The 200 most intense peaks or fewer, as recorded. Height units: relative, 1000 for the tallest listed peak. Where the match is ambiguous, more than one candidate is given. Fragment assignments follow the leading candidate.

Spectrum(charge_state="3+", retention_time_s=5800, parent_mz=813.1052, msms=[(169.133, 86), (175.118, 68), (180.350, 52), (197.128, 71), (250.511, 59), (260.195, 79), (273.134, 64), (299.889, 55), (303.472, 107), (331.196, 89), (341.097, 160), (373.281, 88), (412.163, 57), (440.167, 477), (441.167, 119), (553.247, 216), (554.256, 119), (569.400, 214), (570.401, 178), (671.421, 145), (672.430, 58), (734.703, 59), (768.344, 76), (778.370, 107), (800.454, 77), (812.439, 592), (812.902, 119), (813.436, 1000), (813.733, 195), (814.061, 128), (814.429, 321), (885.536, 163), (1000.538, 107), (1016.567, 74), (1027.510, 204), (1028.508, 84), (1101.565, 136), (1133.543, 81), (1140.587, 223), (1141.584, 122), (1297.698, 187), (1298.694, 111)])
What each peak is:
mz,ion
175.118,y1
671.421,y6
800.454,y7
1000.538,y9
1101.565,y10
1297.698,y12
1027.510,b10
1140.587,b11
672.430,y6 isotope
1028.508,b10 isotope
1141.584,b11 isotope
1298.694,y12 isotope
ID: IADSIREGNALPVTAEEGINVIR
Reliability: highly likely, 90%
Precursor mass error: -1.4 ppm | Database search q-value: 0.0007 | Neutral mass: 2436.294 Da | Order not fixed by the main ion series: I1-A10, P12-V13, A15-E16, G18-I22

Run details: Derived from Bacillus atrophaeus ATCC 9372. Conditions of this sample: strain: ATCC 9372; material: spores; extract: SDS-PAGE single band, trypsin digest. Digest: trypsin. Spectra were acquired on Q Exactive HF.